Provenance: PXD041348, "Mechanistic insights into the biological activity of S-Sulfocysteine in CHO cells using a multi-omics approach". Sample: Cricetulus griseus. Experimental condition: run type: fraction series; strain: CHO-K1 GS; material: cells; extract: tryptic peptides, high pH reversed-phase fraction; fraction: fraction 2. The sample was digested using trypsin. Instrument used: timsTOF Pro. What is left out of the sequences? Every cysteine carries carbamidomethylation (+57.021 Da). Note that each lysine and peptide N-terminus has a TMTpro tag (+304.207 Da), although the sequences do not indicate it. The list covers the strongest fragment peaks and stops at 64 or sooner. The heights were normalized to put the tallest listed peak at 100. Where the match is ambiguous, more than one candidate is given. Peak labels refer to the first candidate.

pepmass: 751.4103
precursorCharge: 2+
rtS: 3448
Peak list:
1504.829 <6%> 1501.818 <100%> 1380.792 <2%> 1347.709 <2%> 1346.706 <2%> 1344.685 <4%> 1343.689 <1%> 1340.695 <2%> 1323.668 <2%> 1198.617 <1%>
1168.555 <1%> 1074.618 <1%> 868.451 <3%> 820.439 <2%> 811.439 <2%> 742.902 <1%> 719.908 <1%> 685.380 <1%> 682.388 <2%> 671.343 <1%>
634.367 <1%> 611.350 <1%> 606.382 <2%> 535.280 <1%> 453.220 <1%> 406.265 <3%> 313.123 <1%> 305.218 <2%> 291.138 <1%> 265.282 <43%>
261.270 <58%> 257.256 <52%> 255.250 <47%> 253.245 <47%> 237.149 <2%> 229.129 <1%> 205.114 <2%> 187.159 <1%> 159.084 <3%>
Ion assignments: {"611.35": "y2", "682.39": "y3", "811.44": "y4", "868.45": "y5", "406.27": "b1", "634.37": "b3", "820.44": "b5", "606.38": "a3", "742.90": "p-NH3++", "1501.82": "p"}
Call: TVEGEACK (probable, 90%)
Modifications: only the fixed ones
Chemical formula: C51[13C]14H110N12[15N]4O21S
Calculated monoisotopic mass: 1500.8103 Da
Precursor mass error: -2.8 ppm
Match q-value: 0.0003
Order taken from the database: V2-E3, C7-K8